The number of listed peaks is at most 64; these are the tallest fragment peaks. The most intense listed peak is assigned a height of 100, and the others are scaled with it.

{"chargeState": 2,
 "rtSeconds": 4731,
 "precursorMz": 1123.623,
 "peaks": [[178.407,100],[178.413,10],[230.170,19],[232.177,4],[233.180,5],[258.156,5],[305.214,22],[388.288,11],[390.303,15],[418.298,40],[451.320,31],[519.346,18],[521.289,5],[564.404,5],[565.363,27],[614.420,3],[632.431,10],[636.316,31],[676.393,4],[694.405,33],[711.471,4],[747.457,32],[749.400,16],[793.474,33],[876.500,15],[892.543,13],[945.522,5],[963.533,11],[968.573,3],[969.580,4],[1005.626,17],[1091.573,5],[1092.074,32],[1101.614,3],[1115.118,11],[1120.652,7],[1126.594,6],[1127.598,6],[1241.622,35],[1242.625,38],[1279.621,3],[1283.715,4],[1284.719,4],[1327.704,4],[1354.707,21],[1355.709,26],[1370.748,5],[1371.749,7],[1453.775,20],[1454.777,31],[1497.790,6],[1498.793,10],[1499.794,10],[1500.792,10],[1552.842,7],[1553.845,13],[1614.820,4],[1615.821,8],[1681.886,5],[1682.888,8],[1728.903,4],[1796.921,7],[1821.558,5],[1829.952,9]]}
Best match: (tmtpro)-LTLDESYDLVVENK(tmtpro)
Probability: 99%
Modifications: a TMTpro tag on the N-terminus and a TMTpro tag on K14 | Formula: C88[13C]14H166N18[15N]4O33 | Monoisotopic mass: 2245.2339 Da | Backbone bonds with an ion: 13 of 13 | Protein match: SEC23-interacting protein (SEC23IP, Q9Y6Y8) | Location: 631-644 | Taxon: Homo sapiens | Neutral mass: 2245.231 Da
What each peak is: y1 at 451.320, y2 at 565.363, y3 at 694.405, y4 at 793.474, y5 at 892.543, y6 at 1005.626, y7 at 1120.652, y8 at 1283.715, y9 at 1370.748, y10 at 1499.794, y11 at 1614.820, b1 at 418.298, b2 at 519.346, b3 at 632.431, b4 at 747.457, b5 at 876.500, b6 at 963.533, b7 at 1126.594, b8 at 1241.622, b9 at 1354.707, b10 at 1453.775, b11 at 1552.842, b12 at 1681.886, y3-H2O at 676.393, b3-H2O at 614.420, b6-H2O at 945.522, a1 at 390.303, precursor-NH3++ at 1115.118, whole tag at 305.214, b7 iso1 at 1127.598, b8 iso1 at 1242.625, y8 iso1 at 1284.719, b9 iso1 at 1355.709, y9 iso1 at 1371.749, b10 iso1 at 1454.777, y10 iso1 at 1500.792, y11 iso1 at 1615.821, b12 iso1 at 1682.888

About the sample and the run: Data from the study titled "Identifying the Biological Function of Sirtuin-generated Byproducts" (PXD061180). Sample: Homo sapiens. Digestion was done with trypsin. Acquisition: HCD on Orbitrap Fusion Lumos.